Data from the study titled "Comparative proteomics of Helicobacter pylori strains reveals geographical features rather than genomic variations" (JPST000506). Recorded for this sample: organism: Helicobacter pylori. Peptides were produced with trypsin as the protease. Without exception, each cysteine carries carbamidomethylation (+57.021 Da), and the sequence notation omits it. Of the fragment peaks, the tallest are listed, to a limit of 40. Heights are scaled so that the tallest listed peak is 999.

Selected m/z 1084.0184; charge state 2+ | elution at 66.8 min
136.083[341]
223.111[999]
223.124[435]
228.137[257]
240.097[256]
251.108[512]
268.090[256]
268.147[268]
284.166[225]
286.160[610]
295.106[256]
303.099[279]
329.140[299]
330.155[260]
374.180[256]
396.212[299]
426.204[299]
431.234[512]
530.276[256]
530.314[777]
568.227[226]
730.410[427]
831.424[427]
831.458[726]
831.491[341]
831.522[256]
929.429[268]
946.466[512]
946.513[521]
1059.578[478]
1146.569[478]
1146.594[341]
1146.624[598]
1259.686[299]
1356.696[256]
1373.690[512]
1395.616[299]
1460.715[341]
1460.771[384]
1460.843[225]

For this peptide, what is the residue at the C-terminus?
Arginine, i.e. R.

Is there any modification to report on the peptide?
None to report.

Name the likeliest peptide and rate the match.
SYVDNQSNLSIDTSIVQQR - 0.99

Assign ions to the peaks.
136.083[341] unassigned
223.111[999] a2
223.124[435] unassigned
228.137[257] internal-NL
240.097[256] unassigned
251.108[512] b2
268.090[256] unassigned
268.147[268] unassigned
284.166[225] unassigned
286.160[610] y2-NH3
295.106[256] unassigned
303.099[279] unassigned
329.140[299] internal-VDN
330.155[260] unassigned
374.180[256] unassigned
396.212[299] unassigned
426.204[299] unassigned
431.234[512] y3
530.276[256] y9++
530.314[777] y4
568.227[226] unassigned
730.410[427] y6
831.424[427] unassigned
831.458[726] y7
831.491[341] unassigned
831.522[256] unassigned
929.429[268] unassigned
946.466[512] unassigned
946.513[521] y8
1059.578[478] y9
1146.569[478] unassigned
1146.594[341] unassigned
1146.624[598] y10
1259.686[299] y11
1356.696[256] y12-NH3
1373.690[512] y12
1395.616[299] unassigned
1460.715[341] unassigned
1460.771[384] y13
1460.843[225] unassigned